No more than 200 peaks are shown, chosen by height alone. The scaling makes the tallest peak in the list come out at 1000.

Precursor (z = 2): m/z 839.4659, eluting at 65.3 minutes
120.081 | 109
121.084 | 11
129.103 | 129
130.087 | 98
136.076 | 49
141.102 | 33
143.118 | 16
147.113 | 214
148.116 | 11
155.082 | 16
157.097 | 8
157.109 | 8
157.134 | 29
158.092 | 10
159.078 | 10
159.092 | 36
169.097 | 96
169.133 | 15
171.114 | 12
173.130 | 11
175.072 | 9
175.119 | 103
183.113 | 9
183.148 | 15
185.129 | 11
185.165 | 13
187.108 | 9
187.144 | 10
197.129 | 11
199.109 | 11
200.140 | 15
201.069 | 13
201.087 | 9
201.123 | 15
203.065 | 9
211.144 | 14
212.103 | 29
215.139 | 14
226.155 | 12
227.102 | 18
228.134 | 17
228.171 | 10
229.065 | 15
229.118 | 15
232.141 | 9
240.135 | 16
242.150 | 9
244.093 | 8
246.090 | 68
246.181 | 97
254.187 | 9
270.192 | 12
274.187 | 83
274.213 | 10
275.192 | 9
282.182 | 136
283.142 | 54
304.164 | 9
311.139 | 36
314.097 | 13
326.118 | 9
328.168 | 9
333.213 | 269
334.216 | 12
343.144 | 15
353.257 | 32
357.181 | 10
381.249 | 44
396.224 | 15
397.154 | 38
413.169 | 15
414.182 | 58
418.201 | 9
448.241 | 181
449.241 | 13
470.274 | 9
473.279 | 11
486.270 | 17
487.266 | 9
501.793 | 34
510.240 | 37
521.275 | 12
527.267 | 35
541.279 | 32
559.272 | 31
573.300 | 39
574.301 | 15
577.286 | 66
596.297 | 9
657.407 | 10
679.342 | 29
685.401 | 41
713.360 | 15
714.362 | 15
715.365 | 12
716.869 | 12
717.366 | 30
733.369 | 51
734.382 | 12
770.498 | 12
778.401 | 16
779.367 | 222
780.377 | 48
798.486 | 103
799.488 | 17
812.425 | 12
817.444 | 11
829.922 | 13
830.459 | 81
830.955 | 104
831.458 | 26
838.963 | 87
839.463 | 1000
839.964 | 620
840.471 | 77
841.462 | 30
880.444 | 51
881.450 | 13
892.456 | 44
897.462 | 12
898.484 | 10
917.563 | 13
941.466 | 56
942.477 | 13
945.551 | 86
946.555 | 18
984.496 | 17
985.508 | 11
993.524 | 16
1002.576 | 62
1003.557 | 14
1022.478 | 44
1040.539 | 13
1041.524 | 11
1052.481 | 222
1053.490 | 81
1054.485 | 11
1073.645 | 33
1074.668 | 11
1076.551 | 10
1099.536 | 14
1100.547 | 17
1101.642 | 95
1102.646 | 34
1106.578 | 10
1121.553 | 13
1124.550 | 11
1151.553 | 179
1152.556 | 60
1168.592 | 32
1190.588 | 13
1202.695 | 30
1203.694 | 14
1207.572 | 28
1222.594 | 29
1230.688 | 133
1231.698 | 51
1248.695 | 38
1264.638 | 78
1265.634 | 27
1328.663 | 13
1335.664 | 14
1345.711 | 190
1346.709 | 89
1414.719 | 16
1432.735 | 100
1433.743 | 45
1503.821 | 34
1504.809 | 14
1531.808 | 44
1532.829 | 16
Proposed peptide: RISTNLLFGVEN[Deamidated]SVK, high
Modifications: deamidation on N12; Molecular formula: C74H124N20O24; Theoretical neutral mass: 1676.9097 Da; Precursor mass error: +4.5 ppm; Explained intensity: 60%; Bond coverage: 10 of 14; Protein match: Dipeptidyl-peptidase (MXAN_3774, Q1D5W7); Observed mass: 1676.917 Da; Order taken from the database: R1-I2, S3-L6
Ions assigned: immonium F 120.081, immonium F iso1 121.084, y(1)-H2O 129.103, y(1)-NH3 130.087, y(1) 147.113, y(1) iso1 148.116, internal GV 157.097, internal SV-H2O 169.097, internal IS-CO 173.130, internal N[Deamidated]S-CO 175.072, internal IS-H2O 183.113, internal SV 187.108, internal NL-CO 200.140, internal IS 201.123, internal N[Deamidated]S 203.065, internal NL 228.134, y(2)-H2O 228.171, internal VE 229.118, y(2) 246.181, b(2) 270.192, internal FGV 304.164, y(3) 333.213, y(3) iso1 334.216, y(4) 448.241, y(4) iso1 449.241, b(8)^2+ 473.279, b(9)^2+ 501.793, y(5)-H2O 559.272, y(5) 577.286, a(6) 657.407, b(6) 685.401, b(13)^2+ 716.869, y(7) 733.369, b(7) 798.486, b(7) iso1 799.488, precursor-H2O^2+ 830.459, precursor-NH3^2+ 830.955, precursor-NH3^2+ iso1 831.458, precursor^2+ 839.463, precursor^2+ iso1 839.964, precursor^2+ iso2 840.471, y(8) 880.444, y(8) iso1 881.450, a(8) 917.563, b(8) 945.551, b(8) iso1 946.555, y(9) 993.524, b(9) 1002.576, a(10) 1073.645, b(10) 1101.642, b(10) iso1 1102.646, a(11) 1202.695, a(11) iso1 1203.694, b(11) 1230.688, b(11) iso1 1231.698, b(12) 1345.711, b(12) iso1 1346.709, b(13)-H2O 1414.719, b(13) 1432.735, b(13) iso1 1433.743, y(14)-H2O 1503.821, b(14) 1531.808

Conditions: The biological material was derived from Myxococcus xanthus DK 1622. The sample: strain: DK1622 derivative. Protease used: trypsin. What were the spectra measured on? Q Exactive.